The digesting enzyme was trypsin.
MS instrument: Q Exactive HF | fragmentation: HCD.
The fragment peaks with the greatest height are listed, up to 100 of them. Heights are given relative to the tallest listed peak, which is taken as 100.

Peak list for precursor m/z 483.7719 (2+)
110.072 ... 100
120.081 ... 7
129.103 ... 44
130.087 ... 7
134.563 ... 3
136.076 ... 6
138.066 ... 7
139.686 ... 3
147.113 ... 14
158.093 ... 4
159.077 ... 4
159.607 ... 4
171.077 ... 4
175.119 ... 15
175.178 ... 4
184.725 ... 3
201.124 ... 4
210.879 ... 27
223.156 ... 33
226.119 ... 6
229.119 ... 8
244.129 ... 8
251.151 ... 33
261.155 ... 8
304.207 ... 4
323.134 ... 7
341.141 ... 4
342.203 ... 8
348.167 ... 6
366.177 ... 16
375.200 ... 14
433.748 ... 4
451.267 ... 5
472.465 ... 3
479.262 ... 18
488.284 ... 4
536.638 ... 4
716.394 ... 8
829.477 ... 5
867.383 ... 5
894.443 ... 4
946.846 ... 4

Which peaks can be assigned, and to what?
110.07,immonium H
129.10,y1-H2O
130.09,y1-NH3
147.11,y1
201.12,int. LD-CO
223.16,a2
229.12,int. LD
244.13,y2-NH3
251.15,b2
261.16,y2
342.20,int. LDL
348.17,b3-H2O
366.18,b3
375.20,y3
451.27,a4
479.26,b4
488.28,y4
716.39,y6
829.48,y7

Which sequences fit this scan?
HLDLLNNK
Posterior probability: 0.99